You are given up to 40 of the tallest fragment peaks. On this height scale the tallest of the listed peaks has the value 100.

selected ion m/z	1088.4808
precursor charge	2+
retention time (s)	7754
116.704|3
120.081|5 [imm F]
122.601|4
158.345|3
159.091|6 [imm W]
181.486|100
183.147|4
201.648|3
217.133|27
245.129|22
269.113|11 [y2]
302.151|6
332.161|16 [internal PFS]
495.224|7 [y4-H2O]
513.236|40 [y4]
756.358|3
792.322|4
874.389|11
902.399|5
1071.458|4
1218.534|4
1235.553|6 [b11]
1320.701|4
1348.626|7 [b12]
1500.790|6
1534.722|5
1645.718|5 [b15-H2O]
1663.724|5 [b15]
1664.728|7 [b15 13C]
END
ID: IGWSLDSC[+57.0215]STQLGEEPFSY - 60%
Observed mass: 2174.947 Da

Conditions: Material from Homo sapiens was analysed. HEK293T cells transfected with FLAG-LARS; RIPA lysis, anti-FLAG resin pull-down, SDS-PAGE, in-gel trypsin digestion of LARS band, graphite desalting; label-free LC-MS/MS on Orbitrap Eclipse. Sample details: strain: HEK293T; material: cells; genotype: overexpression of FLAG-tagged LARS; extract: anti-FLAG affinity purification, in-gel digest of LARS band. Protease for the digest: trypsin. Instrument: Orbitrap Eclipse.